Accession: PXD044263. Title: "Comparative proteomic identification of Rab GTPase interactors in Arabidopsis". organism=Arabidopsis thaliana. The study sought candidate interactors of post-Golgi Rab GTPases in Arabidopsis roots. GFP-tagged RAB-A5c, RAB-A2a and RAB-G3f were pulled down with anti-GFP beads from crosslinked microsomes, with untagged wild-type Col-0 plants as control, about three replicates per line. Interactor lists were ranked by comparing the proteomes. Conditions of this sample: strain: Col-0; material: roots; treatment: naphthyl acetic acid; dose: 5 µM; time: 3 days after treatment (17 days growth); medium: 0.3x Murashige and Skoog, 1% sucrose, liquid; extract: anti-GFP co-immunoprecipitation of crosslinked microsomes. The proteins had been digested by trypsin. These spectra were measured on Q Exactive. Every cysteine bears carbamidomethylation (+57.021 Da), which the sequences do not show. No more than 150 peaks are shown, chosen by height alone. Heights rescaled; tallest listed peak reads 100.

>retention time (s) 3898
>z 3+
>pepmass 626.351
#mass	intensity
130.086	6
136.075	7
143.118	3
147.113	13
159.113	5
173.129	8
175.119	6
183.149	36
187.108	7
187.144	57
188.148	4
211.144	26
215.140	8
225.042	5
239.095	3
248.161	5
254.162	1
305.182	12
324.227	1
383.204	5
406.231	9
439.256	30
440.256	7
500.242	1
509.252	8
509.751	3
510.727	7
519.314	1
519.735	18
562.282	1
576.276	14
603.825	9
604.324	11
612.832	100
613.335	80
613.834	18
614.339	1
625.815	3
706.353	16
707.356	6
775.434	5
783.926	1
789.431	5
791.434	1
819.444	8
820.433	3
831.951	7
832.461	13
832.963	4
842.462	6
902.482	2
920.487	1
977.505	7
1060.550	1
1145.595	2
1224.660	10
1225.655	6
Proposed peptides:
  TLPLLDPREPPELTGTK | 0.99
Modified residues: none
Calculated mass: 1876.0306 Da
Explained intensity: 77%
Bonds covered: 8 of 16
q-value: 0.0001
Annotated peaks: y1 147.113 | y2 248.161 | y3 305.182 | y4 406.231 | y5 519.314 | y8 842.462 | y11 1224.660 | y11++ 612.832 | y15++ 831.951 | b2 215.140 | y1-NH3 130.086 | y11-H2O++ 603.825 | y11-NH3++ 604.324 | a2 187.144 | internal-LP-CO 183.149 | internal-LP 211.144 | internal-PR 254.162 | internal-LPL 324.227 | internal-PRE 383.204 | internal-PLLD 439.256 | internal-PREPPE 706.353 | a2 isotope 188.148 | internal-PLLD isotope 440.256 | y11++ isotope 613.335 | y11++ 2nd isotope 613.834 | y11++ 3rd isotope 614.339 | internal-PREPPE isotope 707.356 | y11 isotope 1225.655